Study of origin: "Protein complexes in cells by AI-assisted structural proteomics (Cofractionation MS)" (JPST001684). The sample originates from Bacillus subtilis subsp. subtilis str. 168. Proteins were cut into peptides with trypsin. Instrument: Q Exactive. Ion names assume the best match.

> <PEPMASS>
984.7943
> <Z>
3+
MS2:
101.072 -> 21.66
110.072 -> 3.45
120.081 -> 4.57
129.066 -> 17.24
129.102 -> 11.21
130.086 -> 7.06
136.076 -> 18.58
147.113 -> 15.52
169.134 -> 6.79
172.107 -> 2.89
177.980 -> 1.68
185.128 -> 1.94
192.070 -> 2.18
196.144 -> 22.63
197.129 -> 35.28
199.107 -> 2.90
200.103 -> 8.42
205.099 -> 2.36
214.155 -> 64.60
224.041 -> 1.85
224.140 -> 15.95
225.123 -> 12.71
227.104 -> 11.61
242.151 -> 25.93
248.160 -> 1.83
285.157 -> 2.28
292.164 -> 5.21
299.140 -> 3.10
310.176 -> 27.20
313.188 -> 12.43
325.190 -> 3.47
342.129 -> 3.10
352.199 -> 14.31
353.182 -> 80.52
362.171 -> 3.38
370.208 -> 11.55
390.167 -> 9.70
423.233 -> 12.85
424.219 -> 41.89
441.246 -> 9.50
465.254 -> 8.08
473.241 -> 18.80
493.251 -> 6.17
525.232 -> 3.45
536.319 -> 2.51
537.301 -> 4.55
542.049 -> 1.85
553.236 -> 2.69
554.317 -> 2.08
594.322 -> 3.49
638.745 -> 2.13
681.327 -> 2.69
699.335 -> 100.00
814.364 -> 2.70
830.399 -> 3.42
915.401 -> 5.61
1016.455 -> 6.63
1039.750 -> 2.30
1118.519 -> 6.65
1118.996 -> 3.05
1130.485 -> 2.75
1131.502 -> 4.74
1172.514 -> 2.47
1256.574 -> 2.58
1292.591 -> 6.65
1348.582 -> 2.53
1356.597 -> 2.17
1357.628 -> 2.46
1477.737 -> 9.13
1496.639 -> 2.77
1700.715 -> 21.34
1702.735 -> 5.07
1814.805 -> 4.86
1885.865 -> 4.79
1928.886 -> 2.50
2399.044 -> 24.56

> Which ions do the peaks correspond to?
147.113: y1 +K
310.176: y2 +Y
473.241: y3 +Y
699.335: y5 +PE
814.364: y6 +D
915.401: y7 +T
1016.455: y8 +T
1130.485: y9 +N
2399.044: y19
1256.574: y20++ +L
242.151: b2 +QI
370.208: b3 +Q
441.246: b4 +A
129.102: y1-H2O
130.086: y1-NH3
292.164: y2-H2O
681.327: y5-H2O
224.140: b2-H2O
225.123: b2-NH3
352.199: b3-H2O
353.182: b3-NH3
423.233: b4-H2O
424.219: b4-NH3
536.319: b5-H2O
537.301: b5-NH3
594.322: b6-NH3
1292.591: b11-NH3
1118.519: b19-H2O++
1118.996: b19-NH3++
101.072: a1
214.155: a2
172.107: int(QA-CO)
185.128: int(AL)
199.107: int(PE-CO)
200.103: int(QA)
205.099: int(GF)
227.104: int(PE)
313.188: int(IQA)
342.129: int(DPE)
390.167: int(PEY)
120.081: imm. F
136.076: imm. Y

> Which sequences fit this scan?
QIQALGFSYDWDREINTTDPEYYK (99%)

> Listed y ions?
y1, y2, y3, y5, y6, y7, y8, y9, y19 and y20.

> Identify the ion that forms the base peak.
The ion observed at m/z 699.335 is y5. It represents the last 5 residues (PEYYK), charge 1+.

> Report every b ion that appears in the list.
b2, b3 and b4.

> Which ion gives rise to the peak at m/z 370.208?
It is b3 at m/z 370.208: the first 3 residues (QIQ), charge 1+.